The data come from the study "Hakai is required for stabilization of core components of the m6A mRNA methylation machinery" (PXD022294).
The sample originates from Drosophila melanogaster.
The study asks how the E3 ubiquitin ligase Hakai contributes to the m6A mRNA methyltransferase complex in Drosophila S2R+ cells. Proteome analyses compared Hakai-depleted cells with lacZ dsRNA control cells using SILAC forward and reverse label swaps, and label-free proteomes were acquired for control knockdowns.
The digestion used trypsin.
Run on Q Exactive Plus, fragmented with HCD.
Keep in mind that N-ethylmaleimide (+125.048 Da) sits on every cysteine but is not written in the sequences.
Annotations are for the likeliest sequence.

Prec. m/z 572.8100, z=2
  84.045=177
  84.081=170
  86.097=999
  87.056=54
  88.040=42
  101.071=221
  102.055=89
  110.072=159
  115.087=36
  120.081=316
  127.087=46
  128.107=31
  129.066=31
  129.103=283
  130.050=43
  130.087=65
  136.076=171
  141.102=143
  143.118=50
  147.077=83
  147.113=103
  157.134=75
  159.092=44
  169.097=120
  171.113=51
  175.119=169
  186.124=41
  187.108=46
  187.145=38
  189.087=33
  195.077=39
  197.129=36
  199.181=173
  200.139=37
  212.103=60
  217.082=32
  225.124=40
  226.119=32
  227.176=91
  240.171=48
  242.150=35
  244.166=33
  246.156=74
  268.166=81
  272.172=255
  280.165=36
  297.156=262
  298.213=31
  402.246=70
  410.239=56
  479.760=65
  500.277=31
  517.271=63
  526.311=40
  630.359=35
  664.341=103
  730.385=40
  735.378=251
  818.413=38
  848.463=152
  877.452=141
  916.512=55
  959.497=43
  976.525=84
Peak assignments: 175.119 is y1 | 402.246 is y3 | 517.271 is y4 | 664.341 is y5 | 735.378 is y6 | 848.463 is y7 | 976.525 is y8 | 169.097 is b2 | 297.156 is b3 | 410.239 is b4 | 959.497 is y8-NH3 | 479.760 is y8-H2O(2+) | 141.102 is a2 | 242.150 is int(QL) | 84.045 is Q-NH3 immonium | 86.097 is L/I immonium | 87.056 is N immonium | 88.040 is D immonium | 101.071 is Q immonium | 120.081 is F immonium
Putative IDs:
1. [Delta:H(2)C(2)]-AAQLAFDNLR, probability 85%
Calculated mass: 1143.6037 Da
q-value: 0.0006
Protein: HECT and RLD domain containing E3 ubiquitin ligase 4, isoform C (Herc4, E8NHA2)
Protein positions: 476-485
Observed mass: 1143.605 Da
Stretches of unproven order: A1-A2, N8-L9